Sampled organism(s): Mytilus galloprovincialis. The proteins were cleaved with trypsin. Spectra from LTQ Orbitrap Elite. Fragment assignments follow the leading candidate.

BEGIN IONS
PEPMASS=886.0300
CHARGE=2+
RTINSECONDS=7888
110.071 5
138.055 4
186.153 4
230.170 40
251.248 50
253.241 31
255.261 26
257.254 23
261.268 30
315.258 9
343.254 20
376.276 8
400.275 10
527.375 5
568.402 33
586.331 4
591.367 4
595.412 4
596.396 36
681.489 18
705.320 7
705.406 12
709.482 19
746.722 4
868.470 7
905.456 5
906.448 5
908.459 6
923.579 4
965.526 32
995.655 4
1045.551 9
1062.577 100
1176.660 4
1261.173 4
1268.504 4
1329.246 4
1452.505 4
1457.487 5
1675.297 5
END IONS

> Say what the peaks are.
230.17	cleaved tag
315.26	a1
343.25	b1
376.28	y1
400.28	b2
568.40	a4
591.37	y3
596.40	b4
681.49	a5
705.41	y4
709.48	b5
868.47	y5
965.53	y6
1045.55	y7-17
1062.58	y7

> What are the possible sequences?
(tmt)-LGPVIPPYNSQK(tmt)
Conf.: 99%
Competing matches: none in contention

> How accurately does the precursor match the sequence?
The m/z calculates to 886.0296, so the error is +0.5 ppm.

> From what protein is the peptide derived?
Uncharacterized protein (MGAL_10B070086, A0A8B6HSY5), residues 59 to 70.